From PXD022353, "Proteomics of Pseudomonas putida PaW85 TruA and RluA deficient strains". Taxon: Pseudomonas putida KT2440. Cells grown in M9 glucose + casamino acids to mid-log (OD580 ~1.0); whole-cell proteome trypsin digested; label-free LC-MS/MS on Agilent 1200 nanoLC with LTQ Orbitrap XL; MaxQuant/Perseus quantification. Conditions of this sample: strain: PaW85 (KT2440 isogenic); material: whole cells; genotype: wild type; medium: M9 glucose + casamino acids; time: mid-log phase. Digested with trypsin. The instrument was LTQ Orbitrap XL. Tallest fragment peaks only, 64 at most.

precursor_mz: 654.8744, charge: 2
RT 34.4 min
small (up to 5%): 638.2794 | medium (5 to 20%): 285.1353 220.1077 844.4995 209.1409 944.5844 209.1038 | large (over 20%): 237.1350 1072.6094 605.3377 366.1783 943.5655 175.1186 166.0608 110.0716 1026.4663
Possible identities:
* VHEVQQTIAKR (99%)
Modifications: none; Formula: C56H97N19O17; Calculated mass: 1307.7310 Da; Precursor mass error: +2.5 ppm; Explained intensity: 80%; Bond coverage: 5 of 10; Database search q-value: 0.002; From protein: Chaperone SurA (surA, Q88QT4); Location: 39-49; Organism: Pseudomonas putida; Neutral mass: 1307.734 Da
Peak identities:
  110.0716 imm H
  175.1186 y(1)
  209.1409 a(2)
  237.1350 b(2)
  366.1783 b(3)
  605.3377 y(10)²⁺
  844.4995 y(7)
  943.5655 y(8)
  1072.6094 y(9)